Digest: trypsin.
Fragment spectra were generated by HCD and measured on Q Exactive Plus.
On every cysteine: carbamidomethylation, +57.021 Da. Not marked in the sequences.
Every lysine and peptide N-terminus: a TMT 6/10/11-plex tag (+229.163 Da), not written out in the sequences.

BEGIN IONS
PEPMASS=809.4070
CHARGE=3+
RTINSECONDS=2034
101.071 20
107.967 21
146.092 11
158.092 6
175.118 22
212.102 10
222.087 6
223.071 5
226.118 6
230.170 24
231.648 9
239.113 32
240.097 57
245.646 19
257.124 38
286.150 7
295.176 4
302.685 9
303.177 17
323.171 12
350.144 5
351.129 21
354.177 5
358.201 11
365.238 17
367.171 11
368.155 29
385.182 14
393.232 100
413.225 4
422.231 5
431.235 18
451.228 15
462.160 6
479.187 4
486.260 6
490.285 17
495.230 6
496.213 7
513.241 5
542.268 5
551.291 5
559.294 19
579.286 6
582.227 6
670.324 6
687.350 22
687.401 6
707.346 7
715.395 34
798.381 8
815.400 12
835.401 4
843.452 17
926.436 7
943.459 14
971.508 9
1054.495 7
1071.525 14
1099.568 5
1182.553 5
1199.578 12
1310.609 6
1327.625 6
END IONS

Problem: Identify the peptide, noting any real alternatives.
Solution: {"YPPQQQQQQQQQQQQQR": "high"}

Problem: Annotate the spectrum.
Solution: 393.232 [b1], 257.124 [internal QQ], 715.395 [b4], 230.170 [intact tag], 175.118 [y1], 687.350 [y5], 101.071 [imm Q], 559.294 [y4], 431.235 [y3], 843.452 [b5], 303.177 [y2], 490.285 [b2], 365.238 [a1], 451.228 [internal PPQQ], 1071.525 [y8], 385.182 [internal QQQ], 943.459 [y7], 1199.578 [y9], 815.400 [y6], 323.171 [internal PPQ], 971.508 [b6], 798.381 [y6-NH3], 707.346 [internal PPQQQQ], 1054.495 [y8-NH3], 286.150 [y2-NH3], 926.436 [y7-NH3], 579.286 [internal PPQQQ], 158.092 [y1-NH3], 1310.609 [y10-NH3], 670.324 [y5-NH3], 687.401 [a4], 226.118 [internal PQ], 513.241 [internal QQQQ], 542.268 [y4-NH3], 1182.553 [y9-NH3], 1099.568 [b7], 354.177 [internal PQQ], 413.225 [y3-H2O]

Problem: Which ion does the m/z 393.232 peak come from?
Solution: m/z 393.232, ion b1, the first residue (Y), charge 1+.